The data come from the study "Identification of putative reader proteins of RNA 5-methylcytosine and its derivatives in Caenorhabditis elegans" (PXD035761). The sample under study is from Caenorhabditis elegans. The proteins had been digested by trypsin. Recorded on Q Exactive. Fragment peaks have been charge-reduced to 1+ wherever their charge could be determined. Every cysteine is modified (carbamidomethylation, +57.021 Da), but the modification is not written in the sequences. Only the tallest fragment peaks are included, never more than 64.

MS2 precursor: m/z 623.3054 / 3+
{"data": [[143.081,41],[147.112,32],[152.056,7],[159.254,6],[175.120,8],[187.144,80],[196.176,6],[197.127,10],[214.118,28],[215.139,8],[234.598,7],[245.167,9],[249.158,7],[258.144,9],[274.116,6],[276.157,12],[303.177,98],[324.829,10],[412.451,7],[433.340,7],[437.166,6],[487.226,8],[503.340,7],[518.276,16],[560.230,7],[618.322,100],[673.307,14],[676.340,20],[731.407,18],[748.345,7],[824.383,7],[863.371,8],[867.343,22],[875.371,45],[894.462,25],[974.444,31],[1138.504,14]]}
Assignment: AMHGYISDVYITVDQR
Confidence in the match: 0.99
Modified residues: none
Formula: C82H126N22O26S
Bonds covered: 8 of 15
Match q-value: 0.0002
Protein match: Probable RNA 3'-terminal phosphate cyclase-like protein (ZK1127.5, Q23400)
Taxon: Caenorhabditis elegans
Precursor neutral mass: 1866.894 Da
Stretches of unproven order: A1-Y5, S7-D8, T12-D14
Annotation: 175.12 (y1); 187.14 (int IT-CO); 197.13 (int IT-H2O); 215.14 (int IT); 303.18 (y2); 560.23 (b5); 618.32 (y5); 673.31 (b6); 731.41 (y6); 875.37 (b8); 894.46 (y7); 974.44 (b9)